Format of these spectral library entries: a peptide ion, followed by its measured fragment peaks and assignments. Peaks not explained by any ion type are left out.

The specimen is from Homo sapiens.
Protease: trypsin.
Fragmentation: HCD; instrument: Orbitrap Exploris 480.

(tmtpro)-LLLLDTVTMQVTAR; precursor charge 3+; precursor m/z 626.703
picco 158.092: 64 (y1-NH3)
picco 173.129: 56 (internal TV-CO)
picco 175.119: 286 (y1)
picco 201.123: 75 (internal TV)
picco 229.119: 58 (internal LD)
picco 260.106: 66 (internal MQ)
picco 305.215: 141 (whole tag)
picco 347.204: 60 (y3)
picco 390.304: 104 (a1)
picco 418.299: 695 (b1)
picco 446.272: 111 (y4)
picco 503.388: 108 (a2)
picco 531.383: 999 (b2)
picco 574.330: 122 (y5)
picco 644.467: 522 (b3)
picco 705.373: 117 (y6)
picco 757.552: 89 (b4)
picco 806.417: 251 (y7)
picco 872.579: 118 (b5)
picco 905.486: 82 (y8)
picco 955.616: 55 (b6-H2O)
picco 1121.565: 72 (y10)
Match probability: 0.99

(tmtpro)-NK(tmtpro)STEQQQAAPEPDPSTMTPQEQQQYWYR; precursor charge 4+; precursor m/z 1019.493
picco 167.082: 155 (internal PS-H2O)
picco 175.119: 355 (y1)
picco 185.092: 152 (internal PS)
picco 199.108: 193 (internal TP)
picco 213.087: 298 (internal PD)
picco 226.119: 327 (internal PQ)
picco 227.103: 495 (internal PE)
picco 268.129: 323 (internal PST-H2O)
picco 286.140: 142 (internal PST)
picco 338.182: 315 (y2)
picco 355.161: 161 (internal PQE)
picco 421.172: 112 (internal STMT)
picco 439.182: 225 (internal PEPD)
picco 524.262: 276 (y3)
picco 584.844: 248 (b5++)
picco 648.874: 240 (b6++)
picco 687.325: 209 (y4)
picco 712.903: 460 (b7++)
picco 713.331: 142 (y10++)
picco 776.932: 713 (b8++)
picco 812.450: 955 (b9++)
picco 815.382: 183 (y5)
picco 847.969: 796 (b10++)
picco 943.442: 146 (y6)
picco 961.017: 162 (b12++)
picco 1071.501: 220 (y7)
picco 1200.543: 298 (y8)
picco 1328.599: 129 (y9)
picco 1425.656: 999 (y10)
picco 1526.705: 201 (y11)
picco 1694.928: 147 (b10)
Match probability: 0.99

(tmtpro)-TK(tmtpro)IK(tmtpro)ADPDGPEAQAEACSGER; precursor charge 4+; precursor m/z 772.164
picco 112.087: 165 (R-NH3 immonium)
picco 158.093: 187 (y1-NH3)
picco 175.119: 999 (y1)
picco 227.103: 149 (internal PE)
picco 305.214: 502 (whole tag)
picco 524.009: 829 (b6+++)
picco 551.224: 206 (y5)
picco 594.703: 141 (b8+++)
picco 622.260: 386 (y6)
picco 689.076: 217 (b11+++)
picco 751.305: 365 (y7)
picco 785.509: 146 (b6++)
picco 822.340: 492 (y8)
picco 933.374: 140 (y9-NH3)
picco 950.399: 219 (y9)
picco 1021.438: 293 (y10)
picco 1304.553: 717 (y13)
picco 1516.635: 551 (y15)
Match probability: 0.99

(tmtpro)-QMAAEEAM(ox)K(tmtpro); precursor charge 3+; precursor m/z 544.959
picco 173.092: 128 (internal AE-CO)
picco 201.087: 214 (internal AE)
picco 241.082: 115 (internal EE-H2O)
picco 259.093: 117 (internal EE)
picco 305.214: 447 (whole tag)
picco 405.278: 99 (a1)
picco 433.273: 994 (b1)
picco 451.320: 999 (y1)
picco 534.357: 371 (y2-CH4SO)
picco 536.319: 124 (a2)
picco 564.313: 921 (b2)
picco 598.355: 155 (y2)
picco 605.394: 213 (y3-CH4SO)
picco 607.356: 114 (a3)
picco 635.350: 934 (b3)
picco 669.391: 76 (y3)
picco 678.393: 85 (a4)
picco 706.387: 583 (b4)
picco 734.436: 76 (y4-CH4SO)
picco 835.430: 320 (b5)
picco 934.515: 69 (y6-CH4SO)
picco 964.473: 81 (b6)
Match probability: 0.99

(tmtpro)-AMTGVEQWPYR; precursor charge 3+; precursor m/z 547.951
picco 136.076: 179 (Y immonium)
picco 158.092: 147 (y1-NH3)
picco 159.092: 861 (W immonium)
picco 175.119: 999 (y1)
picco 233.128: 200 (internal PY-CO)
picco 261.123: 115 (internal PY)
picco 305.215: 502 (whole tag)
picco 321.156: 115 (y2-NH3)
picco 338.183: 149 (y2)
picco 348.257: 191 (a1)
picco 376.252: 925 (b1)
picco 418.208: 345 (y3-NH3)
picco 435.235: 802 (y3)
picco 507.292: 301 (b2)
picco 608.340: 238 (b3)
picco 621.312: 366 (y4)
picco 647.349: 151 (b4-H2O)
picco 665.361: 891 (b4)
picco 732.347: 113 (y5-NH3)
picco 749.373: 202 (y5)
picco 764.428: 184 (b5)
picco 878.416: 233 (y6)
Match probability: 0.99